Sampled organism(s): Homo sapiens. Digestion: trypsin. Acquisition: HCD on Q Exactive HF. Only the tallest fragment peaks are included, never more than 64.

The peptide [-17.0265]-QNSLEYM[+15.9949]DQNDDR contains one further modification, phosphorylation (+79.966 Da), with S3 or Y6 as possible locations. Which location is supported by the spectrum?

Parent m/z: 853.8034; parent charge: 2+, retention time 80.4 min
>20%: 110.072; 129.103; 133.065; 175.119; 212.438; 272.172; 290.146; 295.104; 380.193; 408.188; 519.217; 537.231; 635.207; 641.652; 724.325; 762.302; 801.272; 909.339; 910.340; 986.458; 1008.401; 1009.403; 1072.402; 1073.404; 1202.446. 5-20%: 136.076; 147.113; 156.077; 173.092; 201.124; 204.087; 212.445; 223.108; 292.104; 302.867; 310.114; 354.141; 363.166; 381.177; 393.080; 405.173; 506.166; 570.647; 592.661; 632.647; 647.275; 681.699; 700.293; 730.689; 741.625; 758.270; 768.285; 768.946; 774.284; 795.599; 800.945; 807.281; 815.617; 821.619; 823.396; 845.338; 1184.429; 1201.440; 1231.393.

The site turns out to be S3: [-17.0265]-QNS[+79.9663]LEYM[+15.9949]DQNDDR. Localization to S3 is in line with b5 at 635.207, y8 at 1072.402 and y9 at 1201.440; localization to Y6 is not.

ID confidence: 99%
Annotated peaks: y1 175.119, y2 290.146, y3 405.173, y4 519.217, y5 647.275, y6 762.302, y7 909.339, y8 1072.402, y9 1201.440, b3 393.080, b4 506.166, b5 635.207, y7-64 845.338, y8-64 1008.401, b3-98 295.104, b4-98 408.188, b5-98 537.231, b6-98 700.293, imm. Y 136.076, y8-64 13C 1009.403, y8 13C 1073.404